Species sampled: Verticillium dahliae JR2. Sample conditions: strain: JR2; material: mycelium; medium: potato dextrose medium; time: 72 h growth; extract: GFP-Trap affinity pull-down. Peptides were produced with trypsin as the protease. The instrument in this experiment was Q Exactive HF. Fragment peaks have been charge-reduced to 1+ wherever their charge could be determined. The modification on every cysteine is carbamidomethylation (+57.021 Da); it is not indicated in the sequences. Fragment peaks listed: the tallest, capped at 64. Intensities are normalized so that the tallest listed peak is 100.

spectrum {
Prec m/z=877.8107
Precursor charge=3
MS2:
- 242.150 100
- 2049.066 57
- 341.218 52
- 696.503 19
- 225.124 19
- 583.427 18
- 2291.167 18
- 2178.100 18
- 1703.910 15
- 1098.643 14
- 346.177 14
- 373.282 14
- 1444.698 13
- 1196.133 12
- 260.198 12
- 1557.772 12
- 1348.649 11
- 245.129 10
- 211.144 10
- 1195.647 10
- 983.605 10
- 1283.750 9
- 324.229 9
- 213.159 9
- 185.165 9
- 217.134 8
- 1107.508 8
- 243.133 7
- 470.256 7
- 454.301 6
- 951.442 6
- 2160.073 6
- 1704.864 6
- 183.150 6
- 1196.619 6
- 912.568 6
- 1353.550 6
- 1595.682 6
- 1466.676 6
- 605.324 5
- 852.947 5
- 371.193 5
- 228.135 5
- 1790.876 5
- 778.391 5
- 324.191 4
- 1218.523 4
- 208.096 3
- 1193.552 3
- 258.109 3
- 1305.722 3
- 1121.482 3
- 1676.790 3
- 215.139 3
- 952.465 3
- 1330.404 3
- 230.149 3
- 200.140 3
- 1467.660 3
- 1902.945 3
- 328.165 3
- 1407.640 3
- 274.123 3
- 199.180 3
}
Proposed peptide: LQVLEPFTPWDGKDATDLPILIK plus a sodium ion in place of a proton (+21.982 Da), site not determined 90%
Precursor neutral mass: 2630.410 Da
Fragment ions:
260.198 y2
373.282 y3
583.427 y5
696.503 y6
912.568 y8
983.605 y9
1098.643 y10
1283.750 y12
1703.910 y15
2049.066 y18
2178.100 y19
2291.167 y20
1195.647 y21++
242.150 b2
341.218 b3
454.301 b4
1348.649 b11
2160.073 y19-H2O
225.124 b2-NH3
324.191 b3-NH3
183.150 internal LP-CO
185.165 internal VL-CO
200.140 internal QV-CO
211.144 internal LP
213.159 internal VL
215.139 internal LE-CO
217.134 internal PF-CO
228.135 internal QV
243.133 internal LE
245.129 internal PF
324.229 internal LPI
328.165 internal PFT-H2O
346.177 internal PFT